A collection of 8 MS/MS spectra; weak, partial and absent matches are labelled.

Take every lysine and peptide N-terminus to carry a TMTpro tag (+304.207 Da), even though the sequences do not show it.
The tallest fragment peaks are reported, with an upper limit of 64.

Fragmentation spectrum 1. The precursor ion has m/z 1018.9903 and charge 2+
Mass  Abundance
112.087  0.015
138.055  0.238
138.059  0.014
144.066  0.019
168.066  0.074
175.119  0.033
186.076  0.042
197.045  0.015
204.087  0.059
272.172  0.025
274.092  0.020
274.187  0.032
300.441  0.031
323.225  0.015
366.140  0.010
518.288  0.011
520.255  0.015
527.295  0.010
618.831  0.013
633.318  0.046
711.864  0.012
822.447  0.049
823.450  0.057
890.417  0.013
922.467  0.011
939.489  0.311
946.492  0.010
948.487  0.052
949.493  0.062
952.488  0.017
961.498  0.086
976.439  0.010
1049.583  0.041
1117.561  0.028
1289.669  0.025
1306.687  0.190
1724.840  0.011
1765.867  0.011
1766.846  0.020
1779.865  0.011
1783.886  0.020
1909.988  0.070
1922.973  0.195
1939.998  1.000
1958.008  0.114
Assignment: S[+79.9663]GSDAGEARPPTPASPR
ID confidence: uncertain
Other possibilities: SGS[+79.9663]DAGEARPPTPASPR (outside chance)
The doubt is over which residue is modified.
Taxon: Homo sapiens
Neutral mass: 2035.966 Da
Peaks accounted for, taking the likeliest candidate: immonium R-17 112.087, y1 175.119, y2 272.172, b3-98 518.288, y5 527.295, b4-98 633.318, y8 822.447, b7-98 890.417, y10 1049.583, b9-98 1117.561, y13-17 1289.669, y13 1306.687

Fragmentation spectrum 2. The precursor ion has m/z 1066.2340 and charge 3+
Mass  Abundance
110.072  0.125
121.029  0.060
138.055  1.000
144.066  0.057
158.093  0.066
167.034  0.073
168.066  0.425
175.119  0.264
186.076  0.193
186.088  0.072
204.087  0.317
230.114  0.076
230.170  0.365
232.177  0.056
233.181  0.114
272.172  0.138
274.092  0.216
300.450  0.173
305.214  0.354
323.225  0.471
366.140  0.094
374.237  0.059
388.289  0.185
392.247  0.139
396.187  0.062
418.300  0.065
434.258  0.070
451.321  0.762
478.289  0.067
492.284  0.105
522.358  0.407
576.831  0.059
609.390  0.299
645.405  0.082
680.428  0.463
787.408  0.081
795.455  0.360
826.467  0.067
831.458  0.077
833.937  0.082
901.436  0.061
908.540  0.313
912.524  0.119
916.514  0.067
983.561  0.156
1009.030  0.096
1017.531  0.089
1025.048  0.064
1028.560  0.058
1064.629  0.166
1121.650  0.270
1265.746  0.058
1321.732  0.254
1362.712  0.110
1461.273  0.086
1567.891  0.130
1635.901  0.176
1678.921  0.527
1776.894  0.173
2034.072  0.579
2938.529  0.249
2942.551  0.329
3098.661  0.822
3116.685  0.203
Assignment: SPRPTS[+79.9663]APAITQGQVAEGGVLDASAK
ID confidence: probable
Other possibilities: SPRPT[+79.9663]SAPAITQGQVAEGGVLDASAK (outside chance)
The doubt is over which residue is modified.
Precursor error: +0.5 ppm
Taxon: Homo sapiens
Neutral mass: 3195.680 Da
Peaks accounted for, taking the likeliest candidate: ASA internal 230.114, cleaved tag 305.214, b1 392.247, y1 451.321, b7-98(2+) 492.284, y2 522.358, y3 609.390, b3 645.405, y4 680.428, b12-18(2+) 787.408, y5 795.455, y6 908.540, b6-98 912.524, b7-98 983.561, y8 1064.629, y9 1121.650, y11 1321.732, b10 1362.712, b14-98 1678.921, b14 1776.894

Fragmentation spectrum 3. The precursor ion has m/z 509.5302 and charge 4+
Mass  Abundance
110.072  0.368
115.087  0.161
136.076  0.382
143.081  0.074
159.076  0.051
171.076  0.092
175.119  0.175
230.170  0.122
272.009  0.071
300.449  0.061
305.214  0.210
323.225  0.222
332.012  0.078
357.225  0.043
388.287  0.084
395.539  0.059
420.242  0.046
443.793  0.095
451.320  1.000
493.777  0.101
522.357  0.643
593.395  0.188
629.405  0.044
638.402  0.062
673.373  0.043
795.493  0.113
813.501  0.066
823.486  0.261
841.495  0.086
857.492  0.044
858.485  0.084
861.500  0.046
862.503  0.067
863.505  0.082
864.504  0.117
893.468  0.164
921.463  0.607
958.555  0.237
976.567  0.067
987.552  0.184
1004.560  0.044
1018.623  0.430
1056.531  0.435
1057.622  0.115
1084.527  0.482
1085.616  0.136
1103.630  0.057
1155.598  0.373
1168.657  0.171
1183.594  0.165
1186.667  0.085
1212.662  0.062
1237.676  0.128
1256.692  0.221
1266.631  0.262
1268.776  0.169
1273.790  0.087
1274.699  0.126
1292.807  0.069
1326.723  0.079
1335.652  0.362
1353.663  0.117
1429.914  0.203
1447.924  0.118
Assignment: RVS[+79.9663]GHYVTSAAAK
ID confidence: secure
Precursor error: +0.4 ppm
Taxon: Homo sapiens
Neutral mass: 2034.092 Da
Peaks accounted for: immonium H 110.072, AA-28 internal 115.087, immonium Y 136.076, AA internal 143.081, SA internal 159.076, cleaved tag 305.214, y1 451.320, b6-98(2+) 493.777, y2 522.357, y3 593.395, b3-98 629.405, b5-98 823.486, a5 893.468, b5 921.463, a6 1056.531, b6 1084.527, b7-98 1085.616, a7 1155.598, b7 1183.594, b8-98 1186.667, b8-18 1266.631, b9-18 1353.663

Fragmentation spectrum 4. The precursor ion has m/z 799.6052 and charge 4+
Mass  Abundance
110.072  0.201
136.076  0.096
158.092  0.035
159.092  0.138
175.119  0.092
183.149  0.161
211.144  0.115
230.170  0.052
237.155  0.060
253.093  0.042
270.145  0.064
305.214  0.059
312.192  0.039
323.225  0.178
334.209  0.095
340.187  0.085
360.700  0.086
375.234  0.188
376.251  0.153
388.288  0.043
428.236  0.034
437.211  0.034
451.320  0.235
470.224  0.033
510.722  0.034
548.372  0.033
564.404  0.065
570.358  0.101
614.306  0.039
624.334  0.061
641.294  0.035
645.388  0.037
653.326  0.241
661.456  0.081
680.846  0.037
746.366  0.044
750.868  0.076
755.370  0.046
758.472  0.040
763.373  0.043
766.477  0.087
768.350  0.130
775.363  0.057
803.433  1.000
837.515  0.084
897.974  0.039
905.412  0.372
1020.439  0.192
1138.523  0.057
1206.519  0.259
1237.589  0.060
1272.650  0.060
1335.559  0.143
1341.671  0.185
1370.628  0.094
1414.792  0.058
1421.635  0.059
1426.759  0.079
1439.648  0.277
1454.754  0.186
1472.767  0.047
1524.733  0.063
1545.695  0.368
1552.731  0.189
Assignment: SGRDT[+79.9663]PASVDS[+79.9663]IPLEWDHDYDLSR
ID confidence: probable
Other possibilities: SGRDT[+79.9663]PAS[+79.9663]VDSIPLEWDHDYDLSR (outside chance)
The doubt is over which residue is modified.
Precursor error: -0.1 ppm
Taxon: Homo sapiens
Neutral mass: 3194.392 Da
Peaks accounted for, taking the likeliest candidate: immonium H 110.072, immonium Y 136.076, y1-17 158.092, immonium W 159.092, y1 175.119, IP-28 internal 183.149, IP internal 211.144, DH internal 253.093, cleaved tag 305.214, PLE internal 340.187, b4(2+) 360.700, y3 375.234, PASVD internal 470.224, y8(2+) 510.722, PLEWD internal 641.294, y5 653.326, y6 768.350, b5-98 803.433, y7 905.412, y8 1020.439, b8-18 1138.523, y9 1206.519, b9-18 1237.589, b10-98 1272.650, y10 1335.559, b10 1370.628, b11-98 1439.648, y12 1545.695, b12-98 1552.731

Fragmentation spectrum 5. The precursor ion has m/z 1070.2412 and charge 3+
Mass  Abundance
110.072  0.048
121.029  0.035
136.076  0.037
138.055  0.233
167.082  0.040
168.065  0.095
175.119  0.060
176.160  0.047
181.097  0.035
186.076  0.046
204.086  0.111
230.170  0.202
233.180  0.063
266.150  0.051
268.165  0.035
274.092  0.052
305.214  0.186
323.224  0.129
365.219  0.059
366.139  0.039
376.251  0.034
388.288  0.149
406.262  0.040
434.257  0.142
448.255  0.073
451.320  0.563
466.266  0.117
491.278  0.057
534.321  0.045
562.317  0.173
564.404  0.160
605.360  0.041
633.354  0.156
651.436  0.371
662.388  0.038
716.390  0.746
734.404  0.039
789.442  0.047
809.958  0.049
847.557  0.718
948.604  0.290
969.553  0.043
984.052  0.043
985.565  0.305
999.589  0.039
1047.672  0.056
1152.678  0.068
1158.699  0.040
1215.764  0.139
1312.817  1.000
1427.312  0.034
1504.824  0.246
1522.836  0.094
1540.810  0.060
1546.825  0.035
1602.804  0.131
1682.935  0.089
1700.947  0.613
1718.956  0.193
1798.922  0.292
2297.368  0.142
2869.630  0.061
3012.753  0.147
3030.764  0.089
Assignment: EGAAT[+79.9663]PSKGDLT[+79.9663]PPAVTPVSLK
ID confidence: uncertain
Other possibilities: EGAATPS[+79.9663]KGDLT[+79.9663]PPAVTPVSLK (uncertain)
The doubt is over which residue is modified.
Taxon: Homo sapiens
Neutral mass: 3207.702 Da
Peaks accounted for, taking the likeliest candidate: PPA internal 266.150, PAV internal 268.165, cleaved tag 305.214, PPAV internal 365.219, a1 406.262, b1 434.257, y1 451.320, PPAVT internal 466.266, b2 491.278, a3 534.321, b3 562.317, y2 564.404, a4 605.360, b4 633.354, y3 651.436, b5-98 716.390, PSKGD internal 789.442, y5 847.557, y6 948.604, y7 1047.672, y9 1215.764, y10 1312.817, b10-98 1504.824, b10 1602.804, b12-98 1798.922, y17-98 2297.368

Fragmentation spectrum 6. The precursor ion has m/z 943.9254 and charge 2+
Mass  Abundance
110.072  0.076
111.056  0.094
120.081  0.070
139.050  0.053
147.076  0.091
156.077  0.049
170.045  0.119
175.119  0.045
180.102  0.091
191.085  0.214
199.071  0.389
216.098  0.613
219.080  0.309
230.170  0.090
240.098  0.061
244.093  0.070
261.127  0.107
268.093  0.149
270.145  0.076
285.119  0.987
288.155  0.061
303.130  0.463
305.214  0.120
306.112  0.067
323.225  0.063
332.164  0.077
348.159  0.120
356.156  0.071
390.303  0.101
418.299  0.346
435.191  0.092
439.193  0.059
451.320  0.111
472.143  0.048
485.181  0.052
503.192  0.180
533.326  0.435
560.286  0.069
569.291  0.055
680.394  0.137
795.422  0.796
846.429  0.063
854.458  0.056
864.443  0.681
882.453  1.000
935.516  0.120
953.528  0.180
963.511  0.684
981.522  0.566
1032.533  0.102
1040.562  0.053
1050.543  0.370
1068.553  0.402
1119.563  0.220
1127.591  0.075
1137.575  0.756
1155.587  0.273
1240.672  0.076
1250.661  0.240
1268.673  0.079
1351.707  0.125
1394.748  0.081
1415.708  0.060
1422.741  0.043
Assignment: IDFDSVSSIM[+15.9949]ASS[+79.9663]Q
ID confidence: probable
Precursor error: +1.1 ppm
Taxon: Homo sapiens
Neutral mass: 1885.836 Da
Peaks accounted for: immonium F 120.081, y1 147.076, M[+15.9949]A-28 internal 191.085, y2-98 216.098, M[+15.9949]A internal 219.080, IM[+15.9949] internal 261.127, SSI-18 internal 270.145, SSI internal 288.155, y3-98 303.130, cleaved tag 305.214, M[+15.9949]AS internal 306.112, IM[+15.9949]A internal 332.164, SIM[+15.9949] internal 348.159, a1 390.303, b1 418.299, SSIM[+15.9949] internal 435.191, y4 472.143, b2 533.326, b3 680.394, b4 795.422, a5 854.458, b5-18 864.443, b5 882.453, a6 953.528, b6-18 963.511, b6 981.522, a7 1040.562, b7-18 1050.543, b7 1068.553, a8 1127.591, b8-18 1137.575, b8 1155.587, a9 1240.672, b9-18 1250.661, b9 1268.673, b10-64 1351.707, b10 1415.708, b11-64 1422.741

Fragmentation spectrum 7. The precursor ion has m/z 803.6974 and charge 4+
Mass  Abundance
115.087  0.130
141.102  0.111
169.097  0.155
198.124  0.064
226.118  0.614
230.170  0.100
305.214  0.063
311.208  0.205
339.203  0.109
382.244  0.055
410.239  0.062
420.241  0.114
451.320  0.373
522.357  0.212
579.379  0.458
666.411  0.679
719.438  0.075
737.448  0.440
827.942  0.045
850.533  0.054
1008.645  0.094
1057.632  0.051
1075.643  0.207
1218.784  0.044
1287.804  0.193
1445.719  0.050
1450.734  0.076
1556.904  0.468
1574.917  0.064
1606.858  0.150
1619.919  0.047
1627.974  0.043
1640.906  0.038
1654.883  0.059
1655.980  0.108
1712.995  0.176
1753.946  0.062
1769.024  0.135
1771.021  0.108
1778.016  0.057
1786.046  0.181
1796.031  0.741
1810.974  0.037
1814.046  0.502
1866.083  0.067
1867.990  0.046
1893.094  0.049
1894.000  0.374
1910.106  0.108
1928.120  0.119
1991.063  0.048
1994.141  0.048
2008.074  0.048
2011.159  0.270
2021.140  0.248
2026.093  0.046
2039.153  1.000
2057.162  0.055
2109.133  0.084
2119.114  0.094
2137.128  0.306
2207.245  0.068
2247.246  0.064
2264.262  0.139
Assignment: DKRPLS[+79.9663]GPDVGTPQPAGLASGAK
ID confidence: secure
Precursor error: +0.7 ppm
Taxon: Homo sapiens
Neutral mass: 3210.760 Da
Peaks accounted for: PA-28 internal 141.102, PA internal 169.097, PQ-28 internal 198.124, PQ internal 226.118, cleaved tag 305.214, PAGL internal 339.203, PAGLA internal 410.239, b1 420.241, y1 451.320, y2 522.357, y3 579.379, y4 666.411, y5-18 719.438, y5 737.448, b9(2+) 827.942, y6 850.533, b3 1008.645, y9-18 1057.632, y9 1075.643, b5 1218.784, b6-98 1287.804, b9-98 1556.904, b9 1654.883, b10-98 1655.980, b11-98 1712.995, b10 1753.946, b11 1810.974, b12-98 1814.046, b12-18 1894.000, b13-18 1991.063, b14-98 2039.153, a14 2109.133, b14-18 2119.114, b14 2137.128, b16-98 2207.245, b17-98 2264.262

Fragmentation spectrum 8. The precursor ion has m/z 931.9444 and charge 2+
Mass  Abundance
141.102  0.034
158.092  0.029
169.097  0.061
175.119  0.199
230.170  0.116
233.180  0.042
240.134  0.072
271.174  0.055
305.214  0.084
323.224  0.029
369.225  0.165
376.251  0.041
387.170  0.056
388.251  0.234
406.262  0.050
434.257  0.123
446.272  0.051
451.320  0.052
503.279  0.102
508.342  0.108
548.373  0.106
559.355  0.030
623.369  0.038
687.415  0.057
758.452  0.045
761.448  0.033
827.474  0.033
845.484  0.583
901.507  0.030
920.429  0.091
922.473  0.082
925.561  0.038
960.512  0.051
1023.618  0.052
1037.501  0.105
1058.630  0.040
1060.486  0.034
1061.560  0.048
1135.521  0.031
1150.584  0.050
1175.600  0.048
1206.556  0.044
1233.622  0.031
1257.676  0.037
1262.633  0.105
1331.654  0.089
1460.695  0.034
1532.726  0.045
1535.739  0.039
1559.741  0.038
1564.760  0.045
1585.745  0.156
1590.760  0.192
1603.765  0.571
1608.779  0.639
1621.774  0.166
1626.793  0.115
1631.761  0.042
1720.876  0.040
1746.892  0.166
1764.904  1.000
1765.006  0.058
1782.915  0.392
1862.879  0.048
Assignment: ES[+79.9663]SNTDSAGALGTLR
ID confidence: probable
Precursor error: -0.1 ppm
Taxon: Homo sapiens
Neutral mass: 1861.874 Da
Peaks accounted for: y1-17 158.092, y1 175.119, y2-17 271.174, cleaved tag 305.214, a1 406.262, b1 434.257, y4 446.272, b2-98 503.279, y5 559.355, y7 687.415, y8 758.452, y9-18 827.474, y9 845.484, b6-98 920.429, y10 960.512, y11 1061.560, b9-98 1135.521, y12 1175.600, b10-98 1206.556, y13 1262.633, y14-98 1331.654, precursor 1862.879

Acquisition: The sample derives from Homo sapiens. The proteins were cleaved with trypsin. The instrument used was Q Exactive HF-X. These are deconvoluted peaks, so an ion of higher charge, the precursor included, can appear at its 1+ m/z.